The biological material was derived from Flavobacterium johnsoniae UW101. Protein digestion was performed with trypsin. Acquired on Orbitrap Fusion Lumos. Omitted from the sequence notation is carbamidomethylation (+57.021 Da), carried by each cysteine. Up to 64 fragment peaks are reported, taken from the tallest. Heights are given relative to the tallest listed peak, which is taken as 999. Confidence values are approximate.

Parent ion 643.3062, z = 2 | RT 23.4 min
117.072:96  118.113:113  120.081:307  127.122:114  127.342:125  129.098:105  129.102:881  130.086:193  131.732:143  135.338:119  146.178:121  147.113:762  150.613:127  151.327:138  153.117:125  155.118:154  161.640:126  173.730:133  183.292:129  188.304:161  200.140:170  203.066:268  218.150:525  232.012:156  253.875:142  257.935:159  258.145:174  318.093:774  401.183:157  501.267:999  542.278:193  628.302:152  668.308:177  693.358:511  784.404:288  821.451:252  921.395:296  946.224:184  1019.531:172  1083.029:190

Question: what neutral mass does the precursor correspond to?
Using (m/z − 1.00728) × 2, the mass is 1284.598 Da.

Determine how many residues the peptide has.
Residues: 11.

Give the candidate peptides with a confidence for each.
SDDFKEQAFAK (0.99)

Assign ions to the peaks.
y1 147.113, y2 218.150, y6 693.358, y7 821.451, y9(2+) 542.278, b2 203.066, b3 318.093, b8 921.395, y1-18 129.102, y1-17 130.086, y2-18 200.140, int(KE) 258.145, imm(F) 120.081

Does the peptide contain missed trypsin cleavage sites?
1; cleavage was missed after K5.

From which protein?
Adenylate cyclase (Fjoh_2791, A5FG60), residues 12 to 22.